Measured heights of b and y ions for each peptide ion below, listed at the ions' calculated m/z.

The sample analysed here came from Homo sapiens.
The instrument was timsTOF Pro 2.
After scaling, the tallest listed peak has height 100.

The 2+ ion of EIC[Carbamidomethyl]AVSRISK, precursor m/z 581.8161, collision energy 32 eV
403.165 39 b3
474.202 100 b4
503.330 45 y4
590.362 85 y5
660.302 84 b6
689.430 67 y6
760.468 42 y7
920.498 38 y8
929.487 38 b8

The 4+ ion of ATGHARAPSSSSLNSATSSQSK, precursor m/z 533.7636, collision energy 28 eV
268.637 11 y5²⁺
425.220 100 b9²⁺
449.235 49 y4
468.736 63 b10²⁺
512.252 15 b11²⁺
536.267 44 y5
555.768 84 b12²⁺
612.310 75 b13²⁺
637.315 70 y6
669.331 55 b14²⁺
708.352 58 y7
712.847 52 b15²⁺
795.384 50 y8
909.427 21 y9
1023.497 15 b11

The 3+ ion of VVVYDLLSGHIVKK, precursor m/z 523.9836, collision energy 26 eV
275.208 20 y2
374.276 9 y3
441.282 29 y8²⁺
487.360 32 y4
555.338 68 y10²⁺
624.419 23 y5
636.869 45 y11²⁺
648.372 11 b12²⁺
681.441 42 y6
686.403 100 y12²⁺
735.938 45 y13²⁺
768.473 19 y7
802.471 26 b7
881.557 29 y8
1109.668 16 y10
1196.667 16 b11
1272.731 11 y11
1371.799 28 y12

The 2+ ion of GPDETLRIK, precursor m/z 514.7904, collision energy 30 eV
399.151 100 b4
500.199 64 b5
529.382 59 y4
630.430 76 y5
759.472 93 y6
874.499 87 y7
882.468 38 b8

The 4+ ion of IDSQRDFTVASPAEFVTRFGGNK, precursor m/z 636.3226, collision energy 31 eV
318.177 49 y3
513.280 47 y9²⁺
577.801 37 y10²⁺
600.310 19 b5
613.320 28 y11²⁺
661.846 60 y12²⁺
678.368 42 y6
705.362 80 y13²⁺
740.881 100 y14²⁺
779.416 26 y7
790.415 4 y15²⁺
840.939 62 y16²⁺
862.405 20 b7
878.484 23 y8
914.473 35 y17²⁺
963.453 20 b8
1025.553 24 y9
1062.521 26 b9
1133.559 31 b10
1154.595 11 y10
1220.591 16 b11
1322.685 12 y12

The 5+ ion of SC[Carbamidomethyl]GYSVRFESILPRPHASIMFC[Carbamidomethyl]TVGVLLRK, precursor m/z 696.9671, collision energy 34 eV
248.070 18 b2
305.091 27 b3
343.240 24 y6²⁺
392.774 14 y7²⁺
416.298 21 y3
468.155 14 b4
523.313 20 y9²⁺
529.382 14 y4
596.847 35 y10²⁺
628.450 13 y5
662.367 20 y11²⁺
685.472 100 y6
748.864 17 b13²⁺
784.540 15 y7
866.473 4 y15²⁺
875.441 29 b15²⁺
885.588 22 y8
943.970 18 b16²⁺
979.489 21 b17²⁺
993.050 14 y17²⁺
1023.005 28 b18²⁺
1045.619 17 y9
1079.547 21 b19²⁺
1145.067 4 b20²⁺
1173.499 17 b10
1192.687 5 y10
1218.601 2 b21²⁺

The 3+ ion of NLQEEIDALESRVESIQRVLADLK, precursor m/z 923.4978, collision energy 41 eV
228.134 16 b2
260.197 98 y2
356.193 44 b3
375.224 31 y3
446.261 16 y4
471.790 37 y8²⁺
485.235 7 b4
559.345 28 y5
571.848 52 y10²⁺
614.278 34 b5
636.370 7 y11²⁺
727.362 15 b6
807.470 27 y14²⁺
813.902 41 b14²⁺
842.389 29 b7
871.992 33 y15²⁺
913.426 33 b8
913.960 30 b16²⁺
928.534 23 y16²⁺
942.573 23 y8
964.052 68 y17²⁺
1021.566 56 y18²⁺
1026.510 34 b9
1056.040 17 b18²⁺
1078.108 63 y19²⁺
1142.629 22 y20²⁺
1142.689 18 y10
1155.553 7 b10
1162.116 43 b20²⁺
1197.635 44 b21²⁺
1207.150 76 y21²⁺
1255.148 100 b22²⁺
1271.180 73 y22²⁺
1271.732 30 y11
1311.690 42 b23²⁺
1626.797 14 b14

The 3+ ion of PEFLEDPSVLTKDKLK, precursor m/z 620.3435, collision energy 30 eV
227.103 24 b2
260.197 35 y2
366.734 28 y6²⁺
374.171 48 b3
388.292 29 y3
423.276 39 y7²⁺
472.811 21 y8²⁺
487.255 19 b4
503.319 34 y4
516.327 23 y9²⁺
564.853 86 y10²⁺
616.298 46 b5
622.366 38 y11²⁺
631.414 27 y5
686.888 50 y12²⁺
731.325 100 b6
732.461 35 y6
736.369 32 b13²⁺
743.430 77 y13²⁺
800.417 22 b14²⁺
816.964 91 y14²⁺
828.377 13 b7
845.545 66 y7
856.959 19 b15²⁺
881.485 42 y15²⁺
915.409 11 b8
944.614 18 y8
1014.478 25 b9
1031.646 19 y9
1127.562 6 b10
1128.699 23 y10
1243.726 6 y11
1372.768 10 y12

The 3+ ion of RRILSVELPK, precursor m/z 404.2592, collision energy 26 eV
244.166 12 y2
313.708 14 b5²⁺
357.250 12 y3
363.243 18 b6²⁺
427.764 100 b7²⁺
484.306 20 b8²⁺
486.292 8 y4
532.832 16 b9²⁺
672.393 9 y6
725.478 10 b6
854.521 6 b7
967.605 9 b8